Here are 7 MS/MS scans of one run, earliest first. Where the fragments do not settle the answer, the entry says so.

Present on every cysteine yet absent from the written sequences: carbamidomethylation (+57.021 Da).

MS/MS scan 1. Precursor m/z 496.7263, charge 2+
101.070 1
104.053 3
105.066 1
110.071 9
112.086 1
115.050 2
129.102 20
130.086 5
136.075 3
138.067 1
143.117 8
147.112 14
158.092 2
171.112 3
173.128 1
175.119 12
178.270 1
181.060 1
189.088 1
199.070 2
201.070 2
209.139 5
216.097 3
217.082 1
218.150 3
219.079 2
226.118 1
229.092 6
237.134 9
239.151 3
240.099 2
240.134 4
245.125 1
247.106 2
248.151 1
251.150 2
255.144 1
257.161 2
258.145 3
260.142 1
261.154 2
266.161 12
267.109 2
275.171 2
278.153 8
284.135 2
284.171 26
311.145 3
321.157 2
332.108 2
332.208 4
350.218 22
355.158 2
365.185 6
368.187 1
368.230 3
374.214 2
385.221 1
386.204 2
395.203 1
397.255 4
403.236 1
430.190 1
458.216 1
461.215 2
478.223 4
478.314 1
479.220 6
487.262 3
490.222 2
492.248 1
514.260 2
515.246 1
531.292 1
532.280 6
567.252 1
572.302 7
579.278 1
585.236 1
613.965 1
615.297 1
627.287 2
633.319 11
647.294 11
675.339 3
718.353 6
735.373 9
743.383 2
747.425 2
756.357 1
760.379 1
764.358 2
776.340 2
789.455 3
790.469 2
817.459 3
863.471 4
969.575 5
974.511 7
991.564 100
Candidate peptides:
#1 GGNMTEQQK, 90%
Elemental formula: C38H65N13O16S | Precursor error: -1.3 ppm | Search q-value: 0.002
Peak annotations: imm Q (101.070) | imm M (104.053) | b2+ (115.050) | y1-H2O+ (129.102) | y1-NH3+ (130.086) | y1+ (147.112) | b3+ (229.092) | y2-H2O+ (257.161) | y2-NH3+ (258.145) | y2+ (275.171) | y3-H2O+ (385.221) | y3-NH3+ (386.204) | y4-H2O+ (514.260) | y4-NH3+ (515.246) | y5+ (633.319) | y6+ (764.358)

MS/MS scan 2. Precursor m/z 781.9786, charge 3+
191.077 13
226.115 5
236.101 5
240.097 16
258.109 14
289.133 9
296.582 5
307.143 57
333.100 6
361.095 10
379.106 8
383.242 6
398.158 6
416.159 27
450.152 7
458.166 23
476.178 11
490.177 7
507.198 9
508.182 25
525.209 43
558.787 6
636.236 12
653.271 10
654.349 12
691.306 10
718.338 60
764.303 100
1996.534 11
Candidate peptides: unidentified

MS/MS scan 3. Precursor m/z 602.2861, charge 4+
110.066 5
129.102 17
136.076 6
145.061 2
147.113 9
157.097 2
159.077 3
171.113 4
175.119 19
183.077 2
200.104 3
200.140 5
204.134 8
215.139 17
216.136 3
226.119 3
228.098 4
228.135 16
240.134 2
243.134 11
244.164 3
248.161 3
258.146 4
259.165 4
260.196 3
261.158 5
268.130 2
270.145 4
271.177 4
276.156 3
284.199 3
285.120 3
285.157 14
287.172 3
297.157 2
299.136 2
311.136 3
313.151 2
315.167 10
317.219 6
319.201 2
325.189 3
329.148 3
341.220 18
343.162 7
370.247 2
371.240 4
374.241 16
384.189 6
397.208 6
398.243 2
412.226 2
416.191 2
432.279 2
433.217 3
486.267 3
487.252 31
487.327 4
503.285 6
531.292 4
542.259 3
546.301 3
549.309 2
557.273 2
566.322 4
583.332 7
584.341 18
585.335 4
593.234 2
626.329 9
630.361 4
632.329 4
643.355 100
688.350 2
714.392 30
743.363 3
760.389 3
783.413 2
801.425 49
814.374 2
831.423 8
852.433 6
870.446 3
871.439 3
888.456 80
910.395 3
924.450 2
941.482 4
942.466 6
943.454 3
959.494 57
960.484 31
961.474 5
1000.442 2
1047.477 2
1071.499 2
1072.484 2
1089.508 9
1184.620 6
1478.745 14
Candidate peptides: no confident match

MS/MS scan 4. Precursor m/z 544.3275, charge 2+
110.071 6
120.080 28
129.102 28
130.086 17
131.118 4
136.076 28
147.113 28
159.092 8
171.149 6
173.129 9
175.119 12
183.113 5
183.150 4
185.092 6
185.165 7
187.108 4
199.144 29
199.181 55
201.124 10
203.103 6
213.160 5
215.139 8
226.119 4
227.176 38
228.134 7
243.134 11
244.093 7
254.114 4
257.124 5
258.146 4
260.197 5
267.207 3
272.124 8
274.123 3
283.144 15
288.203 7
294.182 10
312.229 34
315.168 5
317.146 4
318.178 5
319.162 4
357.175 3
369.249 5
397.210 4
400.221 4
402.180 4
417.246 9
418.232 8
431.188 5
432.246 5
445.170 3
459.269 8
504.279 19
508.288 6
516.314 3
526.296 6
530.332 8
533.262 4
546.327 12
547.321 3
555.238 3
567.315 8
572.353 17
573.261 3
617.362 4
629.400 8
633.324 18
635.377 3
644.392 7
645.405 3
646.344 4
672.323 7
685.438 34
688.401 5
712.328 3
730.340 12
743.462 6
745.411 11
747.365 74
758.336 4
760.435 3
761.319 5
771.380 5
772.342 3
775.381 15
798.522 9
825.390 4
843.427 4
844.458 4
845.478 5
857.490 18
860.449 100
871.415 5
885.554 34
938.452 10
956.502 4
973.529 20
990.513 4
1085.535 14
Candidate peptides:
#1 TTSILINVAR, 90%
Elemental formula: C47H86N14O15 | Precursor error: +0.7 ppm | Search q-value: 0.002
Peak annotations: y1+ (175.119) | b2-H2O+ (185.092) | b2+ (203.103) | b3-H2O+ (272.124) | y4+ (459.269) | y5+ (572.353) | y6+ (685.438) | y7+ (798.522) | y8+ (885.554)

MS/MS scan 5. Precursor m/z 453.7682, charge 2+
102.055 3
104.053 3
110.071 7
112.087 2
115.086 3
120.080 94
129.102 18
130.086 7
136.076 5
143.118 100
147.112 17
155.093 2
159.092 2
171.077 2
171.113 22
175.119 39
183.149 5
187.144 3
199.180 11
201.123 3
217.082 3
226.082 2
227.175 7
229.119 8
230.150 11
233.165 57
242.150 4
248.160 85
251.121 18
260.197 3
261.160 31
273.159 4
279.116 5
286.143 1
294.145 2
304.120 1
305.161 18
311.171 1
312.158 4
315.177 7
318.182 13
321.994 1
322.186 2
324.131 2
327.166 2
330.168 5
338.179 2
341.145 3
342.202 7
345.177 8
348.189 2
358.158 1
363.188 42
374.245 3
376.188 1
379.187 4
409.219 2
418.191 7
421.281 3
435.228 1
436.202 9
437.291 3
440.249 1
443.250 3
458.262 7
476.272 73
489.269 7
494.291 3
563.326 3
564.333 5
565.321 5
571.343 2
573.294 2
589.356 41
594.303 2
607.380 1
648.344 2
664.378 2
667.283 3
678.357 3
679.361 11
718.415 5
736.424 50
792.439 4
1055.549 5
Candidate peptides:
#1 GLFIIDTK, 98%
Elemental formula: C43H71N9O12 | Precursor error: -0.4 ppm | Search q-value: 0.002
Peak annotations: imm F (120.080) | y1-H2O+ (129.102) | y1-NH3+ (130.086) | a2+ (143.118) | y1+ (147.112) | b2+ (171.113) | internal II-CO (199.180) | internal ID-CO (201.123) | internal DT (217.082) | internal II (227.175) | internal ID (229.119) | y2-H2O+ (230.150) | internal LF-CO (233.165) | y2+ (248.160) | internal LF (261.160) | internal IDT-H2O (312.158) | b3+ (318.182) | internal IDT (330.168) | internal IID (342.202) | y3-H2O+ (345.177) | y3+ (363.188) | internal LFI (374.245) | internal IIDT (443.250) | y4-H2O+ (458.262) | y4+ (476.272) | internal FIID (489.269) | y5-H2O+ (571.343) | y5+ (589.356) | y6-H2O+ (718.415) | y6+ (736.424)

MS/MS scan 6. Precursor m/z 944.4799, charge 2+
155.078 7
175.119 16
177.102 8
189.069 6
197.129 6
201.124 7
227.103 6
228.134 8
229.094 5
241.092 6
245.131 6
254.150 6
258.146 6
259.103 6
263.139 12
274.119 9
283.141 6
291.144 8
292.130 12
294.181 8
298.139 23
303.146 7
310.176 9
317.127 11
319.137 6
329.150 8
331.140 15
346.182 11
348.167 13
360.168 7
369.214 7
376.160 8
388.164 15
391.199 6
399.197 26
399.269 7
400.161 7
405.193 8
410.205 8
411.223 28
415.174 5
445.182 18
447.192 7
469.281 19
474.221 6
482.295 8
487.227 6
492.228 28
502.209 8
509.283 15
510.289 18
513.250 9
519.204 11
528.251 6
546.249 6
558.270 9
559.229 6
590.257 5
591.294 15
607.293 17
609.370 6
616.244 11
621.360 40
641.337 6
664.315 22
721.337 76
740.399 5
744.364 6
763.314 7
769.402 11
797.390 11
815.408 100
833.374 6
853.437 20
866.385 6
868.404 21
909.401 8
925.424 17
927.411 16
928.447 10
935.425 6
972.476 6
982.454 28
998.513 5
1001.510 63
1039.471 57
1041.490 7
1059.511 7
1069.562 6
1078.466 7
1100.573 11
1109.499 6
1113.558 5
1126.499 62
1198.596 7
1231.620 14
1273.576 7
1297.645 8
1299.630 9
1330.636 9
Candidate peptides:
#1 AAGMQVVMVPEALVSEEK, 90%
Elemental formula: C81H138N20O27S2 | Precursor error: -1.5 ppm | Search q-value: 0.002
Peak annotations: y2-H2O+ (258.146) | a4+ (303.146) | b4+ (331.140) | y3-NH3+ (388.164) | y3+ (405.193) | y4-H2O+ (474.221) | y4+ (492.228) | b6+ (558.270) | y5+ (591.294) | y9+ (1001.510) | y10+ (1100.573) | b11+ (1113.558) | y11+ (1231.620) | b13+ (1297.645)

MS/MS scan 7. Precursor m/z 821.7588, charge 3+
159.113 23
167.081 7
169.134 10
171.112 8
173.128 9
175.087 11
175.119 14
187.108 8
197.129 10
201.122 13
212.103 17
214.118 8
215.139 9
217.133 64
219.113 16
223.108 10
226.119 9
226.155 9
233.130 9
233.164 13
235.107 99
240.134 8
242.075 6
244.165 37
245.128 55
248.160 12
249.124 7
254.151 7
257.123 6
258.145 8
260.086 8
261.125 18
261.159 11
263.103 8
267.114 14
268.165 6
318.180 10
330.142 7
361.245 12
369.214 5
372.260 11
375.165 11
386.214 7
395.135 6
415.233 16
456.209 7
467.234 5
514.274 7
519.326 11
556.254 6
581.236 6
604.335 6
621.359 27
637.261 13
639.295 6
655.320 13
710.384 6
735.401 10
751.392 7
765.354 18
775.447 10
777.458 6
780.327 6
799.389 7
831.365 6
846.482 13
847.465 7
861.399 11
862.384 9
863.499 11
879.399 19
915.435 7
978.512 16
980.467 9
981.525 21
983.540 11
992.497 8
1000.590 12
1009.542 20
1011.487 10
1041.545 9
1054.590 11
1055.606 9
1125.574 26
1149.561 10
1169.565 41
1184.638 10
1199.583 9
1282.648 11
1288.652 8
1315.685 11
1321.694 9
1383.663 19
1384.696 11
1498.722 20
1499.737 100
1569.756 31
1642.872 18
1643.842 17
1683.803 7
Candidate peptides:
#1 SVPFLGISYPNYFDKNPYLTK, 99%
Elemental formula: C119H171N25O32 | Precursor error: +1.0 ppm | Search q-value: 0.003
Peak annotations: a2+ (159.113) | b2+ (187.108) | y2+ (248.160) | y3+ (361.245) | y5-NH3+ (604.335) | y5+ (621.359) | y6+ (735.401) | y7-NH3+ (846.482) | y7+ (863.499) | y8+ (978.512) | y9+ (1125.574) | y10+ (1288.652) | y11-H2O+ (1384.696) | y12+ (1499.737)

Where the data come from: The study traces how sperm conjugation evolved across arthropods and uses comparative proteomics of spermatostyles (sperm conjugate structures) from true bugs to test for molecular convergence with beetles. Spermatostyles pooled from several males were prepared in two replicate samples per species, each split into four gel slices. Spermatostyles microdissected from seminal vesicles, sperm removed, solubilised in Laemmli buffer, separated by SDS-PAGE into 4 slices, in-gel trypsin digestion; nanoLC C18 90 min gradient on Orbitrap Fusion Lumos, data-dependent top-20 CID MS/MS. Digestion protease: trypsin. Data were collected on Orbitrap Fusion Lumos.